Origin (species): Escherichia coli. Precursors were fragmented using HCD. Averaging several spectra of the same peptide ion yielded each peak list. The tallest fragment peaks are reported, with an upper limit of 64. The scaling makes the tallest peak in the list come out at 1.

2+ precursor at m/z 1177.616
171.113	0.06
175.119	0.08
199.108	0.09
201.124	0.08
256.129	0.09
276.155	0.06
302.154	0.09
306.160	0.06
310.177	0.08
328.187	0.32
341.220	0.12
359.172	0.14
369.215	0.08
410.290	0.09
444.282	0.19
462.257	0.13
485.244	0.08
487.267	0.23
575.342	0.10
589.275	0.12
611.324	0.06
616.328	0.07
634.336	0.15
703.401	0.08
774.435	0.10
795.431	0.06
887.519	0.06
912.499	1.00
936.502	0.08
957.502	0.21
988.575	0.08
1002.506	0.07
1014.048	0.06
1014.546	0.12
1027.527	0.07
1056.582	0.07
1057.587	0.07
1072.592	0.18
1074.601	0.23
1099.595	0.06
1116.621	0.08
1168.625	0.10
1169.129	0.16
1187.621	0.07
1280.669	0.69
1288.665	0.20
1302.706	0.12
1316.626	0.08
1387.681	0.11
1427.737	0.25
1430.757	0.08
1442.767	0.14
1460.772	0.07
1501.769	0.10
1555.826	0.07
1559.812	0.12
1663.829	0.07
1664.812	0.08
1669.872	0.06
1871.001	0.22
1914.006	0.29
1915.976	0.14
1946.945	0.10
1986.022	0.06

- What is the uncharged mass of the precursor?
  With 1.00728 as the proton mass, (m/z − 1.00728) × 2 = 2353.217 Da.

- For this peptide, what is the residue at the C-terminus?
  Lysine (K)

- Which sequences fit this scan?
  PTGIDPTLEQWQTLAQLSVEK (almost certain, 99%)

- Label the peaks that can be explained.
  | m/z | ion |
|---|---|
| 276.155 | y2 |
| 462.257 | y4 |
| 575.342 | y5 |
| 703.401 | y6 |
| 774.435 | y7 |
| 887.519 | y8 |
| 988.575 | y9 |
| 1116.621 | y10 |
| 1302.706 | y11 |
| 1430.757 | y12 |
| 1559.812 | y13 |
| 1871.001 | y16 |
| 1986.022 | y17 |
| 199.108 | b2 |
| 256.129 | b3 |
| 369.215 | b4 |
| 795.431 | b8 |
| 1099.595 | y10-NH3 |
| 171.113 | a2 |
| 341.220 | a4 |
| 1168.625 | p-H2O++ |
| 1169.129 | p-H2O++ iso1 |